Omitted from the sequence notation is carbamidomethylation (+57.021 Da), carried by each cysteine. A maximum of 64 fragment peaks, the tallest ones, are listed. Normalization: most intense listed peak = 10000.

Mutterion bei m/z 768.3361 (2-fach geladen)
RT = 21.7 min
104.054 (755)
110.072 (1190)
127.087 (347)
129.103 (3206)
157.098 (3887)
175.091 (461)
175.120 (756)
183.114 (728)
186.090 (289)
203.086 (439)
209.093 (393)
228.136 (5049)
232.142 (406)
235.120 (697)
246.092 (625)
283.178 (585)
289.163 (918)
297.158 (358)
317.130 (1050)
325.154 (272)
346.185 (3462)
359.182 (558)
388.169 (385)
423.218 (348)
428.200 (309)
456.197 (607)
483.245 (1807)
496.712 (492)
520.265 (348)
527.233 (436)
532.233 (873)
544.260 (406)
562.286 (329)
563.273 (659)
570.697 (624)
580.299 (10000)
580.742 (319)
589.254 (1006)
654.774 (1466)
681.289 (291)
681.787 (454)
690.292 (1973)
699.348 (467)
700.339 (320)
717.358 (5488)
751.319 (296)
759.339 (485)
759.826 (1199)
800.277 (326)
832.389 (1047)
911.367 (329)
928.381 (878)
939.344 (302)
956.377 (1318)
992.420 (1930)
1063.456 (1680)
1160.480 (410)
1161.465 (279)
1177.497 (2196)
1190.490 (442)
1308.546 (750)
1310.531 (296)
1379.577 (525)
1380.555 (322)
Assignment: GVAMNACDHPHGGGR
Match probability: 99%
PTMs: only the fixed ones; Backbone bonds with an ion: 13 of 14; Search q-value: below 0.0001; From protein: Large ribosomal subunit protein uL2m (CAALFM_C300450CA, Q5A7P6); Species: Candida albicans
Explained peaks:
580.299: y6
717.358: y7
228.136: b3
157.098: b2
346.185: y4
129.103: a2
1177.497: y11
690.292: y13(2+)
992.420: y9
483.245: y5
1063.456: y10
654.774: y12(2+)
956.377: b9
759.826: precursor-17(2+)
110.072: immonium H
317.130: int. AMN
832.389: y8
589.254: y11(2+)
289.163: y3
928.381: a9
532.233: y10(2+)
175.120: y1
104.054: immonium M
1308.546: y12
235.120: int. HP
563.273: y6-17
246.092: int. MN
456.197: b5-17
359.182: y7(2+)
1379.577: y13
496.712: y9(2+)
759.339: precursor-18(2+)
175.091: int. AM-28
1190.490: b11
203.086: int. AM
527.233: b6-17
1160.480: y11-17
232.142: y2
544.260: b6
388.169: int. AMNA
580.742: y11-17(2+)
939.344: b9-17
186.090: int. NA

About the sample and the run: The sample derives from Candida albicans. Conditions of this sample: material: isolated mitochondria; extract: FASP trypsin digest. Digested with trypsin. Run on LTQ Orbitrap Elite, fragmented with HCD.